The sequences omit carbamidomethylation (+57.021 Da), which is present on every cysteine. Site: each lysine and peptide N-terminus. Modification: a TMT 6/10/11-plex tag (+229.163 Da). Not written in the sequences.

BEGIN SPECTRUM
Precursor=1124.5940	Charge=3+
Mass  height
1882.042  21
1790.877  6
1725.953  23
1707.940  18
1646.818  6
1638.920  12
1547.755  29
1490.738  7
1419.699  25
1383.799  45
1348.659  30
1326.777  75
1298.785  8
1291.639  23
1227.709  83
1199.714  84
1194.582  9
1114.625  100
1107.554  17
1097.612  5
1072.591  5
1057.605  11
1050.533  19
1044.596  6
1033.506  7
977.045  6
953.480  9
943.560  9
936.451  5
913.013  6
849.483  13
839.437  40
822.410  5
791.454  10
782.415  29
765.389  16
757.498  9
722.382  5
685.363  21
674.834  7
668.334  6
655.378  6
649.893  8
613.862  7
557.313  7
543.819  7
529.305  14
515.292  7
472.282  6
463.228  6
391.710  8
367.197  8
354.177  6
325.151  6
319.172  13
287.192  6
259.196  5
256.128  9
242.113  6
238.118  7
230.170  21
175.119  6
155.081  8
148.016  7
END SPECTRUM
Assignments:
m/z 175.119: y1 +R
m/z 319.172: y3 +GS
m/z 515.292: y5 +PV
m/z 685.363: y7 +P(ox)G
m/z 782.415: y8 +P
m/z 391.710: y8++
m/z 839.437: y9 +G
m/z 953.480: y10 +N
m/z 1050.533: y11 +P
m/z 1107.554: y12 +G
m/z 1194.582: y13 +S
m/z 1291.639: y14 +P
m/z 1348.659: y15 +G
m/z 674.834: y15++
m/z 1419.699: y16 +A
m/z 1490.738: y17 +A
m/z 1547.755: y18 +G
m/z 1646.818: y19 +V
m/z 1790.877: y21 +GS
m/z 287.192: b1 +G
m/z 757.498: b3 +P(ox)K
m/z 943.560: b5 +GE
m/z 472.282: b5++
m/z 1057.605: b6 +N
m/z 529.305: b6++
m/z 1114.625: b7 +G
m/z 1227.709: b8 +I
m/z 1326.777: b9 +V
m/z 1383.799: b10 +G
m/z 791.454: b12++ +PT
m/z 1638.920: b13 +G
m/z 1725.953: b14 +S
m/z 913.013: b15++ +V
m/z 1882.042: b16 +G
m/z 977.045: b17++ +A
m/z 668.334: y7-NH3
m/z 765.389: y8-NH3
m/z 822.410: y9-NH3
m/z 936.451: y10-NH3
m/z 1033.506: y11-NH3
m/z 655.378: b9-NH3++
m/z 1707.940: b14-H2O
m/z 259.196: a1
m/z 1199.714: a8
m/z 1298.785: a9
m/z 155.081: int. GP
m/z 238.118: int. GPT-H2O
m/z 242.113: int. GPS
m/z 256.128: int. GPT
m/z 325.151: int. GPP(ox)G
m/z 367.197: int. P(ox)GPV
m/z 230.170: whole tag
Peptide call: GP(ox)KGENGIVGPTGSVGAAGPSGPNGPP(ox)GPVGSR (prob. 0.75) / something else (prob. 0.25)

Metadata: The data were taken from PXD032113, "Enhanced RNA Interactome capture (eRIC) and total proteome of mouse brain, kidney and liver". Derived from Mus musculus. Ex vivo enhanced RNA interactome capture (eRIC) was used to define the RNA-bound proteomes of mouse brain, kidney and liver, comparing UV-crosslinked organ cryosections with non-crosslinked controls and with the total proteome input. Sample conditions: strain: C57BL/6J; genotype: wild type. Digestion of the proteins employed trypsin. MS used: Orbitrap Fusion Lumos.